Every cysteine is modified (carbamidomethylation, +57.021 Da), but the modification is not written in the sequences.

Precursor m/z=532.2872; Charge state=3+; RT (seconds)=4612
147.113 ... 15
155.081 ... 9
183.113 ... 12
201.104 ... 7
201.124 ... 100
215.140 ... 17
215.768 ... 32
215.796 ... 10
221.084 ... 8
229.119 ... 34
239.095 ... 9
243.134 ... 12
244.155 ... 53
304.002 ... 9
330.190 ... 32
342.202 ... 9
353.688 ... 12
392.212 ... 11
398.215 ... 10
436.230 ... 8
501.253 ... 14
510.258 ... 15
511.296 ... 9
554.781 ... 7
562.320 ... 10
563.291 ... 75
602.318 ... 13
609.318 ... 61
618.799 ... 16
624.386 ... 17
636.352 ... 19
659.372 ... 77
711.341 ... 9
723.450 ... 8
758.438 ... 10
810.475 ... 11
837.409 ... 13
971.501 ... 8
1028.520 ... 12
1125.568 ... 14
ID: IHLMNPMVPGLTGSK
P(correct): 99%
Mods: none | Chemical formula: C70H119N19O19S2 | Monoisotopic mass: 1593.8371 Da | Precursor error: +1.7 ppm | Matched intensity: 31% | Cleavages seen: 7 of 14 | Neutral mass: 1593.840 Da | Stretches of unproven order: I1-N5, G10-L11, T12-S14
Annotation: {"147.113": "y1", "392.212": "y4", "562.320": "y6", "659.372": "y7", "330.190": "y7++", "758.438": "y8", "609.318": "b5", "353.688": "b6++", "837.409": "b7", "602.318": "b11++"}

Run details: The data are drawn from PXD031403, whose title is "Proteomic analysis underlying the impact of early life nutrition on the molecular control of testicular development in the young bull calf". Origin (species): Bos taurus. Conditions of this sample: material: testes parenchyma. Digested with trypsin. MS2 spectra: HCD, acquired on Q Exactive.